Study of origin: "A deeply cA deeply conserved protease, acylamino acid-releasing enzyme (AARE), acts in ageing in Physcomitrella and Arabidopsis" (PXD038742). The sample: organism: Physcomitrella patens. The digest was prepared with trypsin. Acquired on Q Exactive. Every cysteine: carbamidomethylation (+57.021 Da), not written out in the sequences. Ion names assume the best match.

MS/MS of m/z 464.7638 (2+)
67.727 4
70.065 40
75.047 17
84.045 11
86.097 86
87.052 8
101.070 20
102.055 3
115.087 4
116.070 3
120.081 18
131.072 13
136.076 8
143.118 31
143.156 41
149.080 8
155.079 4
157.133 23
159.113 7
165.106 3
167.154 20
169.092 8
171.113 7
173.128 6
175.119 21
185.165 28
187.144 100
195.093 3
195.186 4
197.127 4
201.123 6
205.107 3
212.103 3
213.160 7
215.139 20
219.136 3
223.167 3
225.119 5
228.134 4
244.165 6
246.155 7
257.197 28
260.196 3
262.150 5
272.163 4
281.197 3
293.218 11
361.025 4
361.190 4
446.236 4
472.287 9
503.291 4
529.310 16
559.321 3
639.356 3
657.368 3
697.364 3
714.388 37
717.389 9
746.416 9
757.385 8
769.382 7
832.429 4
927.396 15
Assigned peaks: 175.119 [y1 +R], 262.150 [y2 +S], 472.287 [y4 +PI], 529.310 [y5 +G], 657.368 [y6 +Q], 714.388 [y7 +G], 215.139 [b2 +TL], 272.163 [b3 +G], 228.134 [y4-NH3^2+], 639.356 [y6-H2O], 697.364 [y7-NH3], 197.127 [b2-H2O], 187.144 [a2], 244.165 [a3], 143.118 [internal LG-CO], 171.113 [internal LG], 173.128 [internal IS-CO], 201.123 [internal IS], 70.065 [immonium P], 84.045 [immonium Q-NH3], 86.097 [immonium L/I], 101.070 [immonium Q]
Best match: TLGQGPISR (0.99)
Modifications: none
Formula: C39H69N13O13
Precursor error: -0.8 ppm
Explained intensity: 54%
Source protein: Uncharacterized protein (LOC112281374, A0A2K1KQM2)
Observed mass: 927.513 Da
Residues whose order the peaks leave open: T1-L2, P6-I7